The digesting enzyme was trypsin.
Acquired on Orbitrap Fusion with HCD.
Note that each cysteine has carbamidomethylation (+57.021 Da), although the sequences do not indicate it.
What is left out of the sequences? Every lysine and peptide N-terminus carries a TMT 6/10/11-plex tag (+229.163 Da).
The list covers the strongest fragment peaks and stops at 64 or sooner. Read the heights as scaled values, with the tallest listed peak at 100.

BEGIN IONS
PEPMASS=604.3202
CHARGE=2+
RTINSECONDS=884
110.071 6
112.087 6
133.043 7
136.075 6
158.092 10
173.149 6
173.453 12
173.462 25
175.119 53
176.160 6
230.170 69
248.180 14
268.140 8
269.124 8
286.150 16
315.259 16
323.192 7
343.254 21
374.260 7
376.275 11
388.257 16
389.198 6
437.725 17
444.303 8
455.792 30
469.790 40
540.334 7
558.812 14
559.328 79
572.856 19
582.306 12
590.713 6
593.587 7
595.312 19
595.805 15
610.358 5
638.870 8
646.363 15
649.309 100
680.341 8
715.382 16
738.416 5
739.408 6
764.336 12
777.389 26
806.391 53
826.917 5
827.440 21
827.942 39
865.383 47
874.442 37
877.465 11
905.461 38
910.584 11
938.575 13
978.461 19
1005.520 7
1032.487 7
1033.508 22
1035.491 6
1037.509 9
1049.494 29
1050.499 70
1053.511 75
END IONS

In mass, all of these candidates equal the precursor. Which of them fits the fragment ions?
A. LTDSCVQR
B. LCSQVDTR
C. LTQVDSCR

A.

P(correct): 99%
Peak annotations:
- imm. R-NH3, 112.09
- imm. C(cam), 133.04
- y1-NH3, 158.09
- y1, 175.12
- intact tag, 230.17
- y2-NH3, 286.15
- a1, 315.26
- b1, 343.25
- b2, 444.30
- b3, 559.33
- precursor-H2O++, 595.31
- precursor-NH3++, 595.81
- b4, 646.36
- y5, 649.31
- y6, 764.34
- b5, 806.39
- y7, 865.38
- a6, 877.47
- b6, 905.46